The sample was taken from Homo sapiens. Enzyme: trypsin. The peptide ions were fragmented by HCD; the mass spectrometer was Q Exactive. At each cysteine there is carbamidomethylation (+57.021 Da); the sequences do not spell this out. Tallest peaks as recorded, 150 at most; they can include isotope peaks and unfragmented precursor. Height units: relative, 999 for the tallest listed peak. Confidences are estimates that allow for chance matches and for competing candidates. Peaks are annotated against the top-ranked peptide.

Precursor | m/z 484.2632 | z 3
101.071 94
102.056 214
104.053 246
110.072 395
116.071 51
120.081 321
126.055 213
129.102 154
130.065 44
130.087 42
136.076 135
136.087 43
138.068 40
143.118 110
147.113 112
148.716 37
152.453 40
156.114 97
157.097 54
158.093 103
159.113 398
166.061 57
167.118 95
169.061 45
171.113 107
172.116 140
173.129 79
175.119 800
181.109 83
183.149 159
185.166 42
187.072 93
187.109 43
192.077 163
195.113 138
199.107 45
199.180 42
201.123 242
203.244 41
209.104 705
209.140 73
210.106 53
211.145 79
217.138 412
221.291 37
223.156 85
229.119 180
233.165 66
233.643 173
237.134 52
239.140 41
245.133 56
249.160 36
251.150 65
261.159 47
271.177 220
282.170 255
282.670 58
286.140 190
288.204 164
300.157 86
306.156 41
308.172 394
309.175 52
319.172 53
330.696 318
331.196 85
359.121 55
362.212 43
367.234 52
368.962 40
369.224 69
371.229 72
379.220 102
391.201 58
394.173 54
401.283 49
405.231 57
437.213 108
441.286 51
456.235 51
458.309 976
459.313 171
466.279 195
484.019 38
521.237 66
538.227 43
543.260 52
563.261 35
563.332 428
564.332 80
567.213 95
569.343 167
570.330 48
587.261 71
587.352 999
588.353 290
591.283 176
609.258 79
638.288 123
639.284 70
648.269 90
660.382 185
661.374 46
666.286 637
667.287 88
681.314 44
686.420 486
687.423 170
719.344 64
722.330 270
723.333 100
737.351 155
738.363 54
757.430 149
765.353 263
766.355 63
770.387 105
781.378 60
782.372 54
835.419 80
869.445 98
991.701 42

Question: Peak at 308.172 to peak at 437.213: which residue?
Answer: The residue mass of glutamate (E) is 129.043, which matches the gap of 129.041.

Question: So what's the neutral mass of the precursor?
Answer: Taking the proton mass 1.00728 off the m/z and then multiplying by 3 gives 1449.768 Da.

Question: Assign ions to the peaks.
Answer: 587.352 y5+; 458.309 y4+; 175.119 y1+; 209.104 b2+; 666.286 b7+; 686.420 y6+; 110.072 imm H; 308.172 b3+; 588.353 y5+ 13C; 765.353 b8+; 201.123 VE-CO internal; 271.177 y2-NH3+; 102.056 imm E; 286.140 VEG internal; 229.119 VE internal; 459.313 y4+ 13C; 687.423 y6+ 13C; 569.343 y5-H2O+; 288.204 y2+; 129.102 GV-CO internal; 638.288 a7+; 143.118 GI-CO internal; 437.213 b4+; 171.113 GI internal; 158.093 y1-NH3+; 187.072 EG internal; 648.269 b7-H2O+; 667.287 b7+ 13C; 300.157 EGI internal; 181.109 a2+; 609.258 b6+; 209.140 HV-CO internal; 766.355 b8+ 13C; 359.121 EGDG internal; 157.097 GV internal; 210.106 b2+ 13C; 237.134 HV internal; 309.175 b3+ 13C; 441.286 y4-NH3+; 401.283 y3+; 570.330 y5-NH3+; 169.061 EG-H2O internal

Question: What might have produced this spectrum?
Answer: AHVEGDGVVEGIIR, probability 99%

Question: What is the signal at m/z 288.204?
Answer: What appears at m/z 288.204 is y2+, namely the last 2 residues (IR), charge 1+.

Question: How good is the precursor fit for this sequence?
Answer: Referenced to the computed m/z of 484.2598, the error is +7.0 ppm.